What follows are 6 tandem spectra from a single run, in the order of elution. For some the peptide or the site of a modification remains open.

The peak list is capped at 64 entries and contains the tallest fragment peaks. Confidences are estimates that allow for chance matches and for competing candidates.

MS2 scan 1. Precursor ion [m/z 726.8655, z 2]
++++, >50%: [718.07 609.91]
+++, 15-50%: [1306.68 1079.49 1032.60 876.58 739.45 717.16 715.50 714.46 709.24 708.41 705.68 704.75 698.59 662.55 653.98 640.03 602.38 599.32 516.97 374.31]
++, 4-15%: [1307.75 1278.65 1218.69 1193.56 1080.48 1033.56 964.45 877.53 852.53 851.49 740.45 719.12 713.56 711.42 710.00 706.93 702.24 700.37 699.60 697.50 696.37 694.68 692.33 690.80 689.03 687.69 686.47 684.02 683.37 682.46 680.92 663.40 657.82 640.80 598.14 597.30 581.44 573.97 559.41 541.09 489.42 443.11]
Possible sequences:
- SFGEGVHHLDNLK (confidence 99%)
Precursor error: +0.5 ppm
Share of listed intensity explained: 57%
Neutral mass: 1451.716 Da
Ions assigned:
374.31 → y3
489.42 → y4
516.97 → y9^2
581.44 → y10^2
597.30 → b11^2
602.38 → y5
609.91 → y11^2
653.98 → b12^2
683.37 → y12^2
686.47 → a7
696.37 → b7-H2O
714.46 → b7
718.07 → precursor-H2O^2
739.45 → y6
740.45 → y6 M+1
851.49 → b8
876.58 → y7
877.53 → y7 M+1
964.45 → b9
1032.60 → y9
1033.56 → y9 M+1
1079.49 → b10
1080.48 → b10 M+1
1193.56 → b11
1218.69 → y11
1278.65 → a12
1306.68 → b12
1307.75 → b12 M+1

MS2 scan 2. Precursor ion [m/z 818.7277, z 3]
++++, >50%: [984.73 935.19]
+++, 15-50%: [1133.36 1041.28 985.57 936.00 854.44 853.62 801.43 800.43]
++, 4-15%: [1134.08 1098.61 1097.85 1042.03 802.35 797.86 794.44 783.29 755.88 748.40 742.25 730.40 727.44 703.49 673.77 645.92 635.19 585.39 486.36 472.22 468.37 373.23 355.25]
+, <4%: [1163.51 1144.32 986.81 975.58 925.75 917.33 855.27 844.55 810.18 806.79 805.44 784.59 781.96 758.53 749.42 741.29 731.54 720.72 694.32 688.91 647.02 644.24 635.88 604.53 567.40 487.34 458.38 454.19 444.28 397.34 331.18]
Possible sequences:
- TSALIVYGDQDPM(ox)GQTSFEHLK isolated at M+1 (confidence 90%)
- TSALIVYGDQDP(ox)MGQTSFEHLK isolated at M+1 (confidence 5%)
These differ only in where the modification sits.
Share of listed intensity explained: 58%
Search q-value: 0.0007
Protein's organism: Equus caballus
Neutral mass: 2453.161 Da (M+1 peak)
Ions assigned under the best match:
355.25 → b4-H2O
373.23 → b4
397.34 → y3
468.37 → b5-H2O
486.36 → b5
487.34 → b5 M+1
567.40 → b6-H2O
585.39 → b6
645.92 → y11^2
703.49 → y12^2
730.40 → b7-H2O
731.54 → b7-H2O M+1
748.40 → b7
749.42 → b7 M+1
805.44 → b8
853.62 → y15^2
935.19 → y16^2
984.73 → y17^2
1041.28 → y18^2
1097.85 → y19^2 or b20^2
1133.36 → y20^2
1163.51 → b11

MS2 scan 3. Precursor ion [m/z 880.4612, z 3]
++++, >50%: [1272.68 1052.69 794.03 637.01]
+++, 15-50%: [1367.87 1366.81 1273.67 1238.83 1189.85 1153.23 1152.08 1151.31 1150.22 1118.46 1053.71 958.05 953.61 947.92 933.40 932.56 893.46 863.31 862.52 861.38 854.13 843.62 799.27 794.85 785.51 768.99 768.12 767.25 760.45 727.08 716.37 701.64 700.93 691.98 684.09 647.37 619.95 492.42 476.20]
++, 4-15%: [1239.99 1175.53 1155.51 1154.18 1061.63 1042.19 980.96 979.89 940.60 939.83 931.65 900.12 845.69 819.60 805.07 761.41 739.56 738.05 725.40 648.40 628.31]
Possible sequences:
- ILQKLEDLVGEQPNEATINEAASR isolated at M+1 (confidence 99%)
Share of listed intensity explained: 54%
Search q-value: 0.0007
Neutral mass: 2638.362 Da (M+1 peak)
Ions assigned:
619.95 → b11^2
637.01 → y12^2
647.37 → y6
648.40 → y6 M+1
684.09 → b12^2
700.93 → y13^2
725.40 → b6
760.45 → y7
761.41 → y7 M+1
794.03 → y15^2
805.07 → y22^3
843.62 → y16^2
854.13 → b15^2
861.38 → y8
900.12 → y17^2
932.56 → y9
933.40 → y9 M+1
953.61 → b8
1052.69 → b9
1061.63 → y10
1118.46 → b20^2
1175.53 → y11
1238.83 → b11
1239.99 → b11 M+1
1272.68 → y12
1273.67 → y12 M+1
1366.81 → b12
1367.87 → b12 M+1

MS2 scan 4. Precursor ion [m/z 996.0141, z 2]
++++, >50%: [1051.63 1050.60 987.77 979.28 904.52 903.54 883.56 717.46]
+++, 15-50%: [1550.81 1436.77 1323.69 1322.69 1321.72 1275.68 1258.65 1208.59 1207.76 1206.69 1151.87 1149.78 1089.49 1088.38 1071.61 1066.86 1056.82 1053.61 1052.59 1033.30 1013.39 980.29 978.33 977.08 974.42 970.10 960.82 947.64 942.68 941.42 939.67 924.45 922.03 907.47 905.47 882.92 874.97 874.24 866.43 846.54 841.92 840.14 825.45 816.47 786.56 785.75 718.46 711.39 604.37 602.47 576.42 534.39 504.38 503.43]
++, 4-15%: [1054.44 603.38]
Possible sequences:
- ILSQNNN(deam)GVFSVDVTNLR (confidence 85%)
Precursor error: +0.8 ppm
Share of listed intensity explained: 28%
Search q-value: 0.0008
Protein's organism: Equus caballus
Neutral mass: 1990.014 Da
Ions assigned:
503.43 → y4
504.38 → y4 M+1
602.47 → y5
717.46 → y6
718.46 → y6 M+1
816.47 → y7
825.45 → b8-NH3
903.54 → y8
924.45 → b9-NH3
939.67 → y17^2
941.42 → b9
1050.60 → y9
1071.61 → b10-NH3
1149.78 → y10
1206.69 → y11
1321.72 → y12

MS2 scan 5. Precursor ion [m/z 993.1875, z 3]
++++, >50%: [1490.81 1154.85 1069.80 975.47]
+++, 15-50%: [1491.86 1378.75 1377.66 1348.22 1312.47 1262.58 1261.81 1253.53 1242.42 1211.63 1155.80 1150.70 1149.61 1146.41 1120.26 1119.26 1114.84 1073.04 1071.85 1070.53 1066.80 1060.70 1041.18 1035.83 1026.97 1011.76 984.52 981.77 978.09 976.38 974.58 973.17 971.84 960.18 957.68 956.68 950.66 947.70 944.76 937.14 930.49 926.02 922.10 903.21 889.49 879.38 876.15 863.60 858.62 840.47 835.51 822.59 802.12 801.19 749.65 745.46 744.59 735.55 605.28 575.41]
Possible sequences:
- VGDALTLAVGHLDDLPGALSNLS(fo)DLHAHK (confidence 75%)
- VGDALTLAVGHLDDLPGALS(fo)NLSDLHAHK (confidence 10%)
These differ only in where the modification sits.
Neutral mass: 2976.541 Da
Ions assigned under the best match:
575.41 → y10^2
605.28 → y5
744.59 → y14^2
801.19 → y15^2
835.51 → y7
840.47 → b9
858.62 → y16^2 or b18^2
879.38 → b10-H2O or y25^3
930.49 → y8-H2O
944.76 → b28^3
1041.18 → y19^2
1069.80 → y20^2
1119.26 → y21^2
1149.61 → y10
1150.70 → y10 M+1
1154.85 → y22^2
1211.63 → y23^2
1261.81 → y24^2
1262.58 → y11 or b13
1312.47 → b26^2
1377.66 → b14
1378.75 → b14 M+1
1490.81 → b15
1491.86 → b15 M+1

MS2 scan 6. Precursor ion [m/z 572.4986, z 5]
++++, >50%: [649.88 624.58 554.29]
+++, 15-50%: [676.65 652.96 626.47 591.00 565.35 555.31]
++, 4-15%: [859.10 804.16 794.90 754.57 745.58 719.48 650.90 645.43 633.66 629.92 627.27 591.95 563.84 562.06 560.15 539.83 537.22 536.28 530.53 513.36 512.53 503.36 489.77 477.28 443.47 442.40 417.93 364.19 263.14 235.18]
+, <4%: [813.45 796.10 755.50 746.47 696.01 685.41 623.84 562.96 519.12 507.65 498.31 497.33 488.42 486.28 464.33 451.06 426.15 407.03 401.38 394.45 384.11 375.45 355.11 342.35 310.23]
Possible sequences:
- DFTPELQASYQKVVAGVANALAHKYH isolated at M+1 (confidence 85%)
Share of listed intensity explained: 15%
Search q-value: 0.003
Protein's organism: Equus caballus
Neutral mass: 2857.457 Da (M+1 peak)
Ions assigned:
235.18 → a2
263.14 → b2
364.19 → b3
591.00 → y11^2
626.47 → y12^2
652.96 → y18^3
745.58 → b13-H2O^2

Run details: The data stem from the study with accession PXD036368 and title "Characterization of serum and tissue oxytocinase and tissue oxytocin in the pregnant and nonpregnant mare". The specimen is from Equus caballus. The peptides result from digestion with trypsin. The instrument in this experiment was Orbitrap Fusion. Low-resolution MS/MS; allow 0.5 m/z on fragment masses.